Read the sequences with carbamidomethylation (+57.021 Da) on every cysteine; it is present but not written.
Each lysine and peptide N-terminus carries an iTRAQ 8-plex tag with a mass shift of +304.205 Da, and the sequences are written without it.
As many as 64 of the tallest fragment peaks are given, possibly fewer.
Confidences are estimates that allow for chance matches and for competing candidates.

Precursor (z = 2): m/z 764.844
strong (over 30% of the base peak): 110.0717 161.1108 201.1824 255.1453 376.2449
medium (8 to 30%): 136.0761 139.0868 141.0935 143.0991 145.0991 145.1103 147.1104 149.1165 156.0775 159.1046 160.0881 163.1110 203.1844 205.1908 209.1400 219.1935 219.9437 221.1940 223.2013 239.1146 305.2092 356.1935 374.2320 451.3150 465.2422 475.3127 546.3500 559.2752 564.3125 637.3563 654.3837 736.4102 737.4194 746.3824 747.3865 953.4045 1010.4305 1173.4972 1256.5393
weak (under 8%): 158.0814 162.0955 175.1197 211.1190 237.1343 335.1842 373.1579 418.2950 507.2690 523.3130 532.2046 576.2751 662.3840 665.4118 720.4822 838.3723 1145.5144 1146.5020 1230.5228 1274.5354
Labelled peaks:
255.1453  y2+ +HV
356.1935  y3+ +T
576.2751  y5+ +GY
465.2422  b1+ +C
564.3125  b2+ +V
838.3723  b4+ +CN
953.4045  b5+ +D
1010.4305  b6+ +G
1173.4972  b7+ +Y
1274.5354  b8+ +T
237.1343  y2-H2O+
1256.5393  b8-H2O+
110.0717  imm(H)
136.0761  imm(Y)
305.2092  tag ion
Proposed sequence: CVCNDGYTHV
Probability correct: 99%
Calculated mass: 1527.6753 Da | Intensity explained: 33% | Cleavages seen: 7 of 9 | Protein: Putative fibrillin-2-like (C7M84_002386, A0A3R7PW33) | Organism: Penaeus vannamei | Precursor neutral mass: 1527.673 Da | Residues the ladder does not order: C3-N4, H9-V10

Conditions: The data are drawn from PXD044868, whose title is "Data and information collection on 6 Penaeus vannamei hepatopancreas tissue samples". Sample organism: Penaeus vannamei. Protease: trypsin. Source instrument: Q Exactive HF.